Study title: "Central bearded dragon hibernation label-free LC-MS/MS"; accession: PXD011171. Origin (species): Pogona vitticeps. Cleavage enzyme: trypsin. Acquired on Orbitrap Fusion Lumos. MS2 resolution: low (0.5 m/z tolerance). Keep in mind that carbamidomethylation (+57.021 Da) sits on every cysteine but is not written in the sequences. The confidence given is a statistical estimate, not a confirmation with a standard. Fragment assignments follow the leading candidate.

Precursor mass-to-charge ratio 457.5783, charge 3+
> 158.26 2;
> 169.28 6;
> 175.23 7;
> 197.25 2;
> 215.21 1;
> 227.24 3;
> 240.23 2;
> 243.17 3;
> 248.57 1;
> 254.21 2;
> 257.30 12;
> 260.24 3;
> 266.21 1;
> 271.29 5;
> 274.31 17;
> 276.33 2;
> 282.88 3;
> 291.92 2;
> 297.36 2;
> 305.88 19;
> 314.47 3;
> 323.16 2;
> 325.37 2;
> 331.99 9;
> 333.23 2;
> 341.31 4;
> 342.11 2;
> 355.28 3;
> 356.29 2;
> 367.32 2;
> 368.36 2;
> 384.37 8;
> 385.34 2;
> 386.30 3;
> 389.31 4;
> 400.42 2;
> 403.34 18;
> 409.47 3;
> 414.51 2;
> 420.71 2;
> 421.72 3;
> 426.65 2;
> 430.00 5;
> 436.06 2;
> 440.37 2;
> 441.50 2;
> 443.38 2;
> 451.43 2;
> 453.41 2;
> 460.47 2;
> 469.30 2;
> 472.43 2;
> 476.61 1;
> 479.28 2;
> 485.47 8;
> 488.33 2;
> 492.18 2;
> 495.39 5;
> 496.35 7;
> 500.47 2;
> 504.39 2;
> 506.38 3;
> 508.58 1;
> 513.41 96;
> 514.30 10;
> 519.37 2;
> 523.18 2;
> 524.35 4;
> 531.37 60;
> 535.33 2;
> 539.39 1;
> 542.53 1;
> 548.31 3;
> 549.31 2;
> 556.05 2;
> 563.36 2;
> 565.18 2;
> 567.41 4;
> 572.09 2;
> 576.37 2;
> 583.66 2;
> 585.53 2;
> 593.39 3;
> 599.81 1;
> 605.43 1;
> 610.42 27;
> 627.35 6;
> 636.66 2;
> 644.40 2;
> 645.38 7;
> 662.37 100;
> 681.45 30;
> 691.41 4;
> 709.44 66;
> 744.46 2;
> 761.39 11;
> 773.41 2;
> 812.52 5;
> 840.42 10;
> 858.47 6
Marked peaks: 175.23 y1, 254.21 b2-17, 257.30 b4^2 or y2-17, 271.29 b2, 274.31 y2, 305.88 b5^2, 331.99 y5^2, 355.28 b6^2, 384.37 b3, 385.34 b3 M+1, 386.30 y3-17, 403.34 y3, 430.00 y7^2, 495.39 b4-18, 496.35 b4-17, 513.41 b4, 531.37 y4, 610.42 b5, 662.37 y5, 709.44 b6, 761.39 y6, 840.42 b7, 858.47 y7
ID: NRLEPVMQEVR (confident, 99%)
PTMs: none | Chemical formula: C57H99N19O18S | Calculated mass: 1369.7136 Da | Share of listed intensity explained: 69% | From protein: Apolipoprotein A-I (APOA1, A0A6J0TLI1) | Position in protein: 141-151 | Organism: Pogona vitticeps | Precursor neutral mass: 1369.713 Da | Stretches of unproven order: N1-R2